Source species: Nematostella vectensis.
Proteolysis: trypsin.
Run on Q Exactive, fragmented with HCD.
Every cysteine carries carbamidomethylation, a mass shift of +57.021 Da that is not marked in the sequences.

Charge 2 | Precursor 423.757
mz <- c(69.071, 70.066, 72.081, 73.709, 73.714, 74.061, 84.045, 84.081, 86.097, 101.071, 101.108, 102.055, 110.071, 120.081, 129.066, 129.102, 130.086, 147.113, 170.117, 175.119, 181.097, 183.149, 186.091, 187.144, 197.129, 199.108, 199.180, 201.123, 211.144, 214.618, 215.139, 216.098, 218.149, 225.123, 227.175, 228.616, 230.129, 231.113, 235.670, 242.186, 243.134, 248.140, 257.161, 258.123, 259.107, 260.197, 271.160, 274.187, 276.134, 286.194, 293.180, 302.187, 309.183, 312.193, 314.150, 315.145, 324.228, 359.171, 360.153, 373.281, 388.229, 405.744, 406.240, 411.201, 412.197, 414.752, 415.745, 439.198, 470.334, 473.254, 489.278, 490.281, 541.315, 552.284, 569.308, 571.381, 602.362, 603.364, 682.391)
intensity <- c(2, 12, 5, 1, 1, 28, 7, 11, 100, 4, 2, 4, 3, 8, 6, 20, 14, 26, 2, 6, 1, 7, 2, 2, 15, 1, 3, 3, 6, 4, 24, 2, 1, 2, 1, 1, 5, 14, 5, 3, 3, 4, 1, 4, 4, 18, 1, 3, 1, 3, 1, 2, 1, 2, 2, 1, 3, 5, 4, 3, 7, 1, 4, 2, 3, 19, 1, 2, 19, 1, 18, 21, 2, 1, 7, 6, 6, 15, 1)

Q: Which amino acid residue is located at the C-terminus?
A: K, that is, lysine.

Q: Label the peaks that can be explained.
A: 147.113 = y1, 260.197 = y2, 373.281 = y3, 470.334 = y4, 235.670 = y4++, 571.381 = y5, 286.194 = y5++, 276.134 = b2, 129.102 = y1-H2O, 130.086 = y1-NH3, 242.186 = y2-H2O, 258.123 = b2-H2O, 259.107 = b2-NH3, 359.171 = b3-H2O, 360.153 = b3-NH3, 569.308 = b5-H2O, 682.391 = b6-H2O, 101.071 = a1, 248.140 = a2, 414.752 = precursor-H2O++, 181.097 = internal TP-H2O, 183.149 = internal PI-CO, 199.108 = internal TP, 199.180 = internal IL-CO, 211.144 = internal PI, 227.175 = internal IL, 312.193 = internal TPI, 324.228 = internal PIL, 70.066 = immonium P, 74.061 = immonium T, 84.045 = immonium Q-NH3, 84.081 = immonium K-NH3, 86.097 = immonium L/I, 101.108 = immonium K, 120.081 = immonium F

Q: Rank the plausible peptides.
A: QFTPILK 0.99

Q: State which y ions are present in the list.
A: y1, y2, y3, y4 and y5.